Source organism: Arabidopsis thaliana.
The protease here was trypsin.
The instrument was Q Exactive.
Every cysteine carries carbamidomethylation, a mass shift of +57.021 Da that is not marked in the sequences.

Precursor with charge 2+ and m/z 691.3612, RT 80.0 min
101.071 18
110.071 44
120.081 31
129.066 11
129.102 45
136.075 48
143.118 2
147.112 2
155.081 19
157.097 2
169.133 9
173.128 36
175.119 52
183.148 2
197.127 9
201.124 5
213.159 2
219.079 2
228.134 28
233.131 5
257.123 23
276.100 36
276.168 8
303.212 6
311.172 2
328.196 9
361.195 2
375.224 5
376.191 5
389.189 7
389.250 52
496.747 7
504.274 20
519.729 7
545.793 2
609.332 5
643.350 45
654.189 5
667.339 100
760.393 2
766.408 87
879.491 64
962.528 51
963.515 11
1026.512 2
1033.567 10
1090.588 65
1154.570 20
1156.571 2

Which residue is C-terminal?
Residue: arginine (R).

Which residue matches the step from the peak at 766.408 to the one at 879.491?
Taking the difference yields 113.083, in agreement with leucine or isoleucine (L/I), residue mass 113.084.

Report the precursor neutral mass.
A neutral mass of 1380.708 Da follows from (m/z − 1.00728) × 2.

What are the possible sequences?
GAVGAM[+15.9949]LVYDITR - 0.99

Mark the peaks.
m/z 101.071: a2+
m/z 129.066: b2+
m/z 129.102: int VG-CO
m/z 136.075: immonium Y
m/z 157.097: int VG
m/z 175.119: y1+
m/z 213.159: int LV
m/z 219.079: int AM[+15.9949]
m/z 228.134: b3+
m/z 276.100: int GAM[+15.9949]
m/z 276.168: y2+
m/z 389.250: y3+
m/z 504.274: y4+
m/z 667.339: y5+
m/z 766.408: y6+
m/z 879.491: y7+
m/z 962.528: y8-CH4SO+
m/z 1033.567: y9-CH4SO+
m/z 1090.588: y10-CH4SO+

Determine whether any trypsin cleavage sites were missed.
None.

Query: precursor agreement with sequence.
Theory gives m/z 691.3608; the error is then +0.5 ppm.